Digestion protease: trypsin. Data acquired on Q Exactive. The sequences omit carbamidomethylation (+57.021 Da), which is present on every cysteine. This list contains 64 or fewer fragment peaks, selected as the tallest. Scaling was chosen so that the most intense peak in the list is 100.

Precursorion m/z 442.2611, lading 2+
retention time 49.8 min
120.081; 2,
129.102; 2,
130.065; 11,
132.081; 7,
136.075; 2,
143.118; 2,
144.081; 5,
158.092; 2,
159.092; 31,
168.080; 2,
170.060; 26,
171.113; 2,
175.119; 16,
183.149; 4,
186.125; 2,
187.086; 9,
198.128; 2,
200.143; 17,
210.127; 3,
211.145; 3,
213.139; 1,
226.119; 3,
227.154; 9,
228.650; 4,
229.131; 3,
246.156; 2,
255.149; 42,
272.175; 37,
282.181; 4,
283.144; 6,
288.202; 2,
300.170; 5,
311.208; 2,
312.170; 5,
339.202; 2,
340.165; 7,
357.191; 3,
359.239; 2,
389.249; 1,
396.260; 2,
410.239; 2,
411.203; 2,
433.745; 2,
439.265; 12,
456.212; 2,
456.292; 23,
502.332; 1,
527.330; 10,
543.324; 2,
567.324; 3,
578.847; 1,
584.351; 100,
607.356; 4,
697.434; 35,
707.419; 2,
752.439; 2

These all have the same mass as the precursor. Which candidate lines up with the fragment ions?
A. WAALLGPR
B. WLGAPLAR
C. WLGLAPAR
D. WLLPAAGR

Answer: B

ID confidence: 0.99
Identified fragments:
y(1) 175.119
y(2) 246.156
y(3) 359.239
y(4) 456.292
y(4)^2 228.650
y(5) 527.330
y(6) 584.351
y(7) 697.434
b(2) 300.170
b(3) 357.191
y(1)-17 158.092
y(2)-17 229.131
y(4)-17 439.265
y(6)-17 567.324
a(2) 272.175
precursor-17^2 433.745
int(LG-28) 143.118
int(LG) 171.113
int(PL-28) 183.149
int(PL) 211.145
int(GAP) 226.119
int(APL) 282.181
int(LGAP) 339.202
Imm-W 159.092